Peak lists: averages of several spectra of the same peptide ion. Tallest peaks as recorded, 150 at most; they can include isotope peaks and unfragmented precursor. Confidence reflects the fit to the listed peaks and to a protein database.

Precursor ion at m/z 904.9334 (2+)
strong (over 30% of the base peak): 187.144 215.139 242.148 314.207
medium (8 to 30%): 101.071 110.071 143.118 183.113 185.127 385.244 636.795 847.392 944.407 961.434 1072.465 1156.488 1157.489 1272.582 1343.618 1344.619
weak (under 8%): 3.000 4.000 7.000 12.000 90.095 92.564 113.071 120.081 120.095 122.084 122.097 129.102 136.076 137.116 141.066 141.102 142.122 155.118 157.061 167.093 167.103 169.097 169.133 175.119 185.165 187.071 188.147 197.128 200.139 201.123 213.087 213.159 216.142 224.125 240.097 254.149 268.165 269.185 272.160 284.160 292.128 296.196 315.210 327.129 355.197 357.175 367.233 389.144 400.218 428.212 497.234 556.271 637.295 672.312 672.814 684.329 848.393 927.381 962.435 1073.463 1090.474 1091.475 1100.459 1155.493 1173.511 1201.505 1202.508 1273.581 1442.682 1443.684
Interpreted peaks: 215.14 [b2 +TL], 314.21 [b3 +V], 385.24 [b4 +A], 197.13 [b2-H2O], 296.20 [b3-H2O], 367.23 [b4-H2O], 187.14 [a2], 101.07 [Q immonium], 136.08 [Y immonium], 188.15 [a2 13C], 216.14 [b2 13C], 315.21 [b3 13C]
ID: TLVAVM(+57.02)ENYQQADGR(+57.02) [0.55]; else anything else [0.45]

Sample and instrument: The sample was taken from Escherichia coli. Fragment ions were generated by HCD.